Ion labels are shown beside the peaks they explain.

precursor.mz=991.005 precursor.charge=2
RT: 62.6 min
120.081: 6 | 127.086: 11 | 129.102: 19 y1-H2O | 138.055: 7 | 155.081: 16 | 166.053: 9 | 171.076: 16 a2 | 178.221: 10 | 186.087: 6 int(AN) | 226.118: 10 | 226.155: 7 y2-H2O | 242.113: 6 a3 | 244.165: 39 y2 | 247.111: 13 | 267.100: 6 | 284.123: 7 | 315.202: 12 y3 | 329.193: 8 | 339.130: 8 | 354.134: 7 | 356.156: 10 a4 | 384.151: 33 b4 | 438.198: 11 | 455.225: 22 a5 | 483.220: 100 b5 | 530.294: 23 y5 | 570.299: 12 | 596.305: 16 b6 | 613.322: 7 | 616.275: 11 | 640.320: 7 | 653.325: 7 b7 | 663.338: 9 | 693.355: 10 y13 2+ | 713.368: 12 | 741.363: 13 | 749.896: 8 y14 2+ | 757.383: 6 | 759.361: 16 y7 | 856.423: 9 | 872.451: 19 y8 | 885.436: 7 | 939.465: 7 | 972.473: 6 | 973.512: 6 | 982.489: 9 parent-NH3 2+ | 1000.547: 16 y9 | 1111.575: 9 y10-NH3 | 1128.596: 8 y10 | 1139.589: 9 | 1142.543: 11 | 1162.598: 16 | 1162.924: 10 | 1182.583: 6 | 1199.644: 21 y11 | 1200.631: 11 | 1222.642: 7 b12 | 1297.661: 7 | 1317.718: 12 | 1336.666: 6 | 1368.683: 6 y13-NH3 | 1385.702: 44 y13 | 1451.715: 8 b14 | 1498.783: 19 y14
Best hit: [Gln->pyro-Glu]-QSANVLGEAQKLNDSQAPK [99%]
Elemental formula: C83H137N25O31 | Monoisotopic mass: 1979.9912 Da | Explained intensity: 61% | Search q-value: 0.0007 | Protein match: Immunoglobulin G-binding protein A (spa, P38507) | Protein positions: 74-92

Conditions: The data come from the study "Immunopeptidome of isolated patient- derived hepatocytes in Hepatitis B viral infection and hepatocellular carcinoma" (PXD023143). Taxonomy: Homo sapiens. The sample: extract: HLA-I bound peptides (immunoprecipitation). The peptides went into the measurement without being digested by a protease. The instrument in this experiment was Orbitrap Fusion Lumos; ions were fragmented by HCD.